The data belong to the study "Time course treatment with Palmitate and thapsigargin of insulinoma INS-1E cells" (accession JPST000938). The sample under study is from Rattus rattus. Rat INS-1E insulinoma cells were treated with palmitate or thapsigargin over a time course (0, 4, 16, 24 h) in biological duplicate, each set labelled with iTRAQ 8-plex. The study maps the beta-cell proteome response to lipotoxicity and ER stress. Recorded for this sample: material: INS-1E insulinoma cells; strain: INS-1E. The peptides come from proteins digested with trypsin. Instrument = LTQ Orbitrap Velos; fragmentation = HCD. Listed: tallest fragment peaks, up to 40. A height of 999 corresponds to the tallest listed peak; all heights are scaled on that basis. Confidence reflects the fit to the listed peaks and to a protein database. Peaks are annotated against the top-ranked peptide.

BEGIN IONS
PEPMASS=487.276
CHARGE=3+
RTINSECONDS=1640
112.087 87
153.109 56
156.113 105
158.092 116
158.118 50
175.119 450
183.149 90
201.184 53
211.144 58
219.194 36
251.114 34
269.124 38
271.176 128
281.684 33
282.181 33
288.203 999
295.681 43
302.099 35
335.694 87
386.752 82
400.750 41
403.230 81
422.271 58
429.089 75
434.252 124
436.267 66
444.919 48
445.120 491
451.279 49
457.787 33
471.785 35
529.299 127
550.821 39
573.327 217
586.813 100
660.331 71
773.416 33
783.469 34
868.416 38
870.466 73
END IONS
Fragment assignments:
175.119,y1
288.203,y2
403.230,y3
660.331,y6
773.416,y7
870.466,y8
434.252,b1
295.681,b2++
400.750,b4++
436.267,b5++
471.785,b6++
529.299,b7++
586.813,b8++
158.092,y1-NH3
271.176,y2-NH3
573.327,b2-NH3
335.694,b3-NH3++
783.469,b4-NH3
183.149,internal-PL-CO
211.144,internal-PL
282.181,internal-PLA
302.099,internal-ADD
112.087,imm. R-NH3
Hits:
1) [iTRAQ8plex]-ERPLAADDLR, very strong, 99%
Modified residues: an iTRAQ 8-plex tag on the N-terminus; Chemical formula: C55[13C]7H106N19[15N]O20; Bond coverage: 9 of 9; Protein match: Neurobeachin-like 2 (Nbeal2, A0A8I6A0G8); Protein positions: 1079-1088; Measured neutral mass: 1458.806 Da; Order not shown by the fragments: none